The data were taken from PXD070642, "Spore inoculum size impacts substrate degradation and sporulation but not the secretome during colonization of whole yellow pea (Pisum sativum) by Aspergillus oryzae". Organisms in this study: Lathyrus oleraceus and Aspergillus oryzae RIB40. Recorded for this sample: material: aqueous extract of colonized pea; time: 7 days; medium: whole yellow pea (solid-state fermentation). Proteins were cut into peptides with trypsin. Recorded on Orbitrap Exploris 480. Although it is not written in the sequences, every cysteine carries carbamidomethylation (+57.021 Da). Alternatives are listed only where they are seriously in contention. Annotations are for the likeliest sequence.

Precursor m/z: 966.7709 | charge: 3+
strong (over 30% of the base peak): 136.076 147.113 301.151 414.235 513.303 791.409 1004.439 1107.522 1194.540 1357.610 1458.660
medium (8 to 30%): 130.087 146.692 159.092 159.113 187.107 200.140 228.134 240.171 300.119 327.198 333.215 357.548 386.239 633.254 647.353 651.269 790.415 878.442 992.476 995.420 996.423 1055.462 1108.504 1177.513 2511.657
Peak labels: [(130.087, "y1-NH3"), (136.076, "immonium Y"), (147.113, "y1"), (159.092, "immonium W"), (159.113, "a2"), (187.107, "b2"), (200.140, "int(NI-CO)"), (228.134, "int(NI)"), (300.119, "int(PSD)"), (301.151, "b3"), (333.215, "y3"), (386.239, "a4"), (414.235, "b4"), (513.303, "b5"), (647.353, "y5"), (651.269, "int(PSDSYT)"), (790.415, "b7"), (791.409, "y7"), (878.442, "y8"), (992.476, "y9"), (995.420, "y18-H2O^2"), (1004.439, "y18^2"), (1107.522, "y10"), (1177.513, "y11-NH3"), (1194.540, "y11"), (1357.610, "y12"), (1458.660, "y13")]
Rank 1: SVNIVNYTPSDSYTYSDNSGSWQSVK
Estimated confidence: firm, 99%
Not ruled out: none in contention
Modifications: none
Elemental formula: C126H184N32O47
Calculated monoisotopic mass: 2897.2992 Da
Error: -2.9 ppm
Matched intensity: 87%
Backbone bonds with an ion: 16 of 25
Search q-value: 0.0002
Protein match: Crh-like protein (AO090005001090, Q2UQV1)
Organism: Aspergillus oryzae